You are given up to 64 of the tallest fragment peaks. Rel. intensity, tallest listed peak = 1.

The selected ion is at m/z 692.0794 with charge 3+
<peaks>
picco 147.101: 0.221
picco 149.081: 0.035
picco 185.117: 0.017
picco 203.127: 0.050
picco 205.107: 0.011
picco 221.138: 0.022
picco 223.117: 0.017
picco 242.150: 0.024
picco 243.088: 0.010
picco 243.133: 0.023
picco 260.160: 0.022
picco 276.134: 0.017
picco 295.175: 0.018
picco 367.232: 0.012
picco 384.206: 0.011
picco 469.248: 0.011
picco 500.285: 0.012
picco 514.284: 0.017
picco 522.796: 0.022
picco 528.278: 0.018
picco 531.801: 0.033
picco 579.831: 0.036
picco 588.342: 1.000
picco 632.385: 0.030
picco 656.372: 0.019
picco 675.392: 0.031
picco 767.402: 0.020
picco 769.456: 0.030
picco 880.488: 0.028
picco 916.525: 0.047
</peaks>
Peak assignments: 656.372 b5, 769.456 b6, 916.525 b7, 579.831 b9^2+
Assignment: RTELRIFNKLTELQISL
Estimated probability: 0.90
Molecular formula: C93H160N26O27
Share of listed intensity explained: 7%
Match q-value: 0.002
Protein match: SH3 domain and tetratricopeptide repeat-containing protein 2 (SH3TC2, Q8TF17)
Organism: Homo sapiens
Measured neutral mass: 2073.216 Da

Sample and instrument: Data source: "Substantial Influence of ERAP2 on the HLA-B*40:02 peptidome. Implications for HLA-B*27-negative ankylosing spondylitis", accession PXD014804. Organism(s): Homo sapiens. Take into account that no protease digestion was applied to these peptides. Spectra were acquired by HCD fragmentation; the instrument was Q Exactive.